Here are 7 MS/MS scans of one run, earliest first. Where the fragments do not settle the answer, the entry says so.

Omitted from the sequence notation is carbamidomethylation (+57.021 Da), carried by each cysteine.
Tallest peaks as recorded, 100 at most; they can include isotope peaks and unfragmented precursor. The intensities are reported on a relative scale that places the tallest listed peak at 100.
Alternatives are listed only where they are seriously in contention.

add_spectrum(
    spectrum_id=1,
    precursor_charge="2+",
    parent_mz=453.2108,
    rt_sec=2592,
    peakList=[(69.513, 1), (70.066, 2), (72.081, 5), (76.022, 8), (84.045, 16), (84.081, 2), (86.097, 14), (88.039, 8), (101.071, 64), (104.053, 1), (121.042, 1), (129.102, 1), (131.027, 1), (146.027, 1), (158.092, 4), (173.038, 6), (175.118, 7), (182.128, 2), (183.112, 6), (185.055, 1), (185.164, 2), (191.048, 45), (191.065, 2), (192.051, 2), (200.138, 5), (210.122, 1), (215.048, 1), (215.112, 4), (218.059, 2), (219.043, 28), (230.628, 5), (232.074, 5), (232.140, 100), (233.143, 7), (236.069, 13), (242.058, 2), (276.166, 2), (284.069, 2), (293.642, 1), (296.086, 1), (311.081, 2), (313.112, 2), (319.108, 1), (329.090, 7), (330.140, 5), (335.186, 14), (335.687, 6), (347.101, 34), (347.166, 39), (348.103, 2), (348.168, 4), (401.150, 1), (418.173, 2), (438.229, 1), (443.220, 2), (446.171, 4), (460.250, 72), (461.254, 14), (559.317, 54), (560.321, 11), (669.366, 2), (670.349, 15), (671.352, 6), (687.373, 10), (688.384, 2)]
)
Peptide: [Acetyl]-SGCVGEVR
How sure: probable
Molecular formula: C35H60N12O14S
Protein match: Uncharacterized protein (A0A5F8AB57)
Assignments: 72.081 -> imm V | 84.045 -> imm E-H2O | 158.092 -> y1-NH3 | 175.118 -> y1 | 230.628 -> y4 2+ | 319.108 -> a3 | 329.090 -> b3-H2O | 347.101 -> b3 | 348.103 -> b3 isotope | 418.173 -> a4 | 443.220 -> y4-NH3 | 446.171 -> b4 | 460.250 -> y4 | 461.254 -> y4 isotope | 559.317 -> y5 | 560.321 -> y5 isotope

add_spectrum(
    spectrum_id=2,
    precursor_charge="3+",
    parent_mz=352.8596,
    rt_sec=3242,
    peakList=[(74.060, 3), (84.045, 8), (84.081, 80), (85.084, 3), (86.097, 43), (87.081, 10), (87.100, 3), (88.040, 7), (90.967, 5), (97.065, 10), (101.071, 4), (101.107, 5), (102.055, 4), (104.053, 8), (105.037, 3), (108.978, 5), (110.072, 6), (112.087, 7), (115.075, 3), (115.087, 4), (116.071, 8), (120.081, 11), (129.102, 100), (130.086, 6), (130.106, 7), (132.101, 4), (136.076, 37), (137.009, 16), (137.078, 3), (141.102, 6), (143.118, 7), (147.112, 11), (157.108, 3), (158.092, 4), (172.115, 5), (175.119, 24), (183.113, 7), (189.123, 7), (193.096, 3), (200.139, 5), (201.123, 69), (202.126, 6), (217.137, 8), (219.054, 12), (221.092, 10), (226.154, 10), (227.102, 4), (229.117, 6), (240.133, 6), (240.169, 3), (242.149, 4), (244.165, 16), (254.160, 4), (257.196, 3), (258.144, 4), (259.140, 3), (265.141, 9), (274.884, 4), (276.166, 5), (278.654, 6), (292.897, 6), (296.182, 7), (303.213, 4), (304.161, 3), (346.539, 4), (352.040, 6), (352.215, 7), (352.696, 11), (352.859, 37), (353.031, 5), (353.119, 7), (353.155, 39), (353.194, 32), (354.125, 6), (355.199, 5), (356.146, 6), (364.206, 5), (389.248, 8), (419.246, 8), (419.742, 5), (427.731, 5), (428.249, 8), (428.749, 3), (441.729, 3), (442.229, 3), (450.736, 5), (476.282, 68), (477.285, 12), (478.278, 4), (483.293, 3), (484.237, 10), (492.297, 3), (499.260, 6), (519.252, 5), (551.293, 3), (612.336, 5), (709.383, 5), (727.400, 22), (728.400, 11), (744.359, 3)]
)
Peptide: RRPQSQER
How sure: probable
Molecular formula: C41H73N19O14
Assignments: 84.045 -> imm E-H2O | 101.071 -> imm Q | 102.055 -> imm E | 112.087 -> imm R-NH3 | 157.108 -> b2 2+ | 158.092 -> y1-NH3 | 175.119 -> y1 | 296.182 -> b2-NH3 | 304.161 -> y2 | 352.859 -> parent 3+ | 441.729 -> b7 2+ | 442.229 -> y7-NH3 2+ | 450.736 -> y7 2+ | 519.252 -> y4 | 744.359 -> y6

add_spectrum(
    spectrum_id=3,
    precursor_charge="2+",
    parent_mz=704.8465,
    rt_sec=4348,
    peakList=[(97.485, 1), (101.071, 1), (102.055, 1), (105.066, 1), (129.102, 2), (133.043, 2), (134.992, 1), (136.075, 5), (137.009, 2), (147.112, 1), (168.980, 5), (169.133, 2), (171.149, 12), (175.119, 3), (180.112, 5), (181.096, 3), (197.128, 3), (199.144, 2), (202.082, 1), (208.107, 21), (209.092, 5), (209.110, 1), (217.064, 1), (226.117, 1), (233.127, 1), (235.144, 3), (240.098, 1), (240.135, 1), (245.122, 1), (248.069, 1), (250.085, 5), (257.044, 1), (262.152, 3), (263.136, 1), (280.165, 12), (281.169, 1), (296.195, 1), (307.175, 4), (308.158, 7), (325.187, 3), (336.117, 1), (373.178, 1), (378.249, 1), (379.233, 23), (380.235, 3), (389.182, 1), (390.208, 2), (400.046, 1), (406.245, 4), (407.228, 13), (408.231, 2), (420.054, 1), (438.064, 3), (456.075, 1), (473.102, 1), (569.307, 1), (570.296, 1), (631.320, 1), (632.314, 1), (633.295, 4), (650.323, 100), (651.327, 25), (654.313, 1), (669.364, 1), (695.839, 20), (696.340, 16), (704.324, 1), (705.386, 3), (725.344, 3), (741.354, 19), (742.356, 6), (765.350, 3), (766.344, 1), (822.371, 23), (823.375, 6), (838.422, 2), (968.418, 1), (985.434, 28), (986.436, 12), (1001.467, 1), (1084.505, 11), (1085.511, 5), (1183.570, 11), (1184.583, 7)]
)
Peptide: QPVVYGDPYQSR
How sure: secure
Molecular formula: C63H93N17O20
Assignments: 101.071 -> a1 | 136.075 -> imm Y | 169.133 -> int. PV-CO | 171.149 -> int. VV-CO | 175.119 -> y1 | 197.128 -> int. PV | 199.144 -> int. VV | 208.107 -> b2-H2O | 209.092 -> b2-NH3 | 209.110 -> b2-H2O isotope | 226.117 -> b2 | 235.144 -> int. VY-CO | 245.122 -> y2-NH3 | 262.152 -> y2 | 263.136 -> int. VY | 296.195 -> int. PVV | 307.175 -> b3-H2O | 308.158 -> b3-NH3 | 325.187 -> b3 | 336.117 -> int. YGD | 373.178 -> y3-NH3 | 389.182 -> int. PYQ | 390.208 -> y3 | 406.245 -> b4-H2O | 407.228 -> b4-NH3 | 408.231 -> b4-NH3 isotope | 569.307 -> b5-H2O | 570.296 -> b5-NH3 | 632.314 -> y5-H2O | 633.295 -> y5-NH3 | 650.323 -> y5 | 651.327 -> y5 isotope | 695.839 -> parent-H2O 2+ | 696.340 -> parent-H2O 2+ isotope | 741.354 -> b7-H2O | 742.356 -> b7-H2O isotope | 765.350 -> y6 | 822.371 -> y7 | 823.375 -> y7 isotope | 985.434 -> y8 | 986.436 -> y8 isotope | 1001.467 -> b9-H2O | 1084.505 -> y9 | 1085.511 -> y9 isotope | 1183.570 -> y10 | 1184.583 -> y10 isotope

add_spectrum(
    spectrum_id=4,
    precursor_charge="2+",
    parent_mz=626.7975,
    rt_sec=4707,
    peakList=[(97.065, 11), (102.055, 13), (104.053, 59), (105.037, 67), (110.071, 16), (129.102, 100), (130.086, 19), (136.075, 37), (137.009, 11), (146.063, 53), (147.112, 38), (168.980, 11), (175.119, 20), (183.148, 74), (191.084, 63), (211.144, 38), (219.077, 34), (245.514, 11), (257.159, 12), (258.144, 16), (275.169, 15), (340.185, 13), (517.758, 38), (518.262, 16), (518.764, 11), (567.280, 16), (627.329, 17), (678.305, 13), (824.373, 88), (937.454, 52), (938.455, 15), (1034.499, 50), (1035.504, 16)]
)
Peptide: MSPLEQYEQK
How sure: secure
Molecular formula: C54H85N13O19S
Assignments: 102.055 -> imm E | 104.053 -> imm M | 129.102 -> y1-H2O | 130.086 -> y1-NH3 | 136.075 -> imm Y | 147.112 -> y1 | 183.148 -> int. PL-CO | 191.084 -> a2 | 211.144 -> int. PL | 219.077 -> b2 | 257.159 -> y2-H2O | 258.144 -> y2-NH3 | 275.169 -> y2 | 340.185 -> int. PLE | 517.758 -> y8 2+ | 518.262 -> y8 2+ isotope | 518.764 -> y8 2+ 2nd isotope | 567.280 -> y4 | 678.305 -> y5-NH3 | 824.373 -> y6 | 937.454 -> y7 | 938.455 -> y7 isotope | 1034.499 -> y8 | 1035.504 -> y8 isotope

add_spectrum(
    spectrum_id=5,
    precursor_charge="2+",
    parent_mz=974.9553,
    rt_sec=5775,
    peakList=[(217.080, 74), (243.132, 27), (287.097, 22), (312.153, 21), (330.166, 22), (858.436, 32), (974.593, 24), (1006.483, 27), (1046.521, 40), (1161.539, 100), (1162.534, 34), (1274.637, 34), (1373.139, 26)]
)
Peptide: SELEDTLDSTNAQQELR
How sure: probable
Molecular formula: C78H129N23O35
Assignments: 217.080 -> b2 | 243.132 -> int. EL | 312.153 -> b3-H2O | 330.166 -> b3 | 858.436 -> y7 | 1046.521 -> y9 | 1161.539 -> y10 | 1162.534 -> y10 isotope | 1274.637 -> y11

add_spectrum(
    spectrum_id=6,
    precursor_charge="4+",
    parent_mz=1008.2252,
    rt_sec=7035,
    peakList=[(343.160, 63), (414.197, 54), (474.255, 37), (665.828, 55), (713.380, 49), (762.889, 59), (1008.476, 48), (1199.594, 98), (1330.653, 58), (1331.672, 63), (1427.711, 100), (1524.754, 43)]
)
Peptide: AAEAAASAYYNPGNPHNVYMPTSQPPPPPYYPPEDKK
How sure: uncertain
Assignments: 343.160 -> b4 | 414.197 -> b5 | 665.828 -> y11 2+ | 713.380 -> y6 | 762.889 -> y13 2+ | 1330.653 -> y11 | 1427.711 -> y12 | 1524.754 -> y13

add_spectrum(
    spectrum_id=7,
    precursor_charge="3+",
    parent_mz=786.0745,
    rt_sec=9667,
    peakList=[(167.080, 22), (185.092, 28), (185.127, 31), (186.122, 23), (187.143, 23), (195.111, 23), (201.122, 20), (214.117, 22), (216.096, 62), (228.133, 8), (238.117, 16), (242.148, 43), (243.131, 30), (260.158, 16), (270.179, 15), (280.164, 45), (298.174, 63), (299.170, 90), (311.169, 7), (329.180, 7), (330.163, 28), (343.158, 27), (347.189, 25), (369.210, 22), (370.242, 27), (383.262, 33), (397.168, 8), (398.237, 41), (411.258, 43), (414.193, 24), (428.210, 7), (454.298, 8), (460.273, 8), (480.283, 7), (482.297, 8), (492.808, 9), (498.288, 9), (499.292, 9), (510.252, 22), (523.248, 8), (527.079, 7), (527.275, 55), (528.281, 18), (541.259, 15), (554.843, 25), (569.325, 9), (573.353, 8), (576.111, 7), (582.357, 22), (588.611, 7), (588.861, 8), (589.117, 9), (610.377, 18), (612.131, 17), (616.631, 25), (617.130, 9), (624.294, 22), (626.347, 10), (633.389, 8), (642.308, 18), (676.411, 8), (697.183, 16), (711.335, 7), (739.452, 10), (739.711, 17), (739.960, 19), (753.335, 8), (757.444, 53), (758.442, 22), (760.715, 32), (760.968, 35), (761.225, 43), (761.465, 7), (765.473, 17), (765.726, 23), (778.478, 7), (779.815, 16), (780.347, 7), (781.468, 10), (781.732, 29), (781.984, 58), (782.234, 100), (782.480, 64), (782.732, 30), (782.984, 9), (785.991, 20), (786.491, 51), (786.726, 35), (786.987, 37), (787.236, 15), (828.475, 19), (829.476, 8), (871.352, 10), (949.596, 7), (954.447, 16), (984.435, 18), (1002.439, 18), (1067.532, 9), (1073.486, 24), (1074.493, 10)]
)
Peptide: ALNVEPDGTGLTCSLAPSIISQL
How sure: secure
Molecular formula: C101H170N26O36S
Protein match: Peroxiredoxin-5 (PRDX5, A0A1D5QKF7)
Assignments: 185.127 -> b2 | 216.096 -> int. GTG | 242.148 -> y2-H2O | 243.131 -> y2-NH3 | 260.158 -> y2 | 280.164 -> int. PSI-H2O | 298.174 -> int. PSI | 299.170 -> b3 | 329.180 -> y3-H2O | 330.163 -> y3-NH3 | 343.158 -> int. NVE | 347.189 -> y3 | 369.210 -> int. SLAP | 370.242 -> a4 | 398.237 -> b4 | 411.258 -> int. PSII | 460.273 -> y4 | 498.288 -> int. PSIIS | 510.252 -> b5-NH3 | 527.275 -> b5 | 528.281 -> b5 isotope | 541.259 -> int. PDGTGL | 573.353 -> y5 | 626.347 -> int. PSIISQ | 757.444 -> y7 | 758.442 -> y7 isotope | 828.475 -> y8 | 829.476 -> y8 isotope | 954.447 -> b10 | 1067.532 -> b11

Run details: Species in the dataset: Macaca mulatta and Rattus norvegicus. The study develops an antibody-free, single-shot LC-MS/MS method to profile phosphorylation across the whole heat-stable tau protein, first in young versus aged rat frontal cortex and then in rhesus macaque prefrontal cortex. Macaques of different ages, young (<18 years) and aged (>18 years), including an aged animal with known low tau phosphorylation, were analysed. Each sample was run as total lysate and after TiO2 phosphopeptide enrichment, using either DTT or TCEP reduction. Experimental condition: material: dorsolateral prefrontal cortex; time: 28.6 years of age; age group: aged; extract: heat-stable fraction, total lysate (unenriched). Peptides were produced with trypsin as the protease. Instrument = Q Exactive.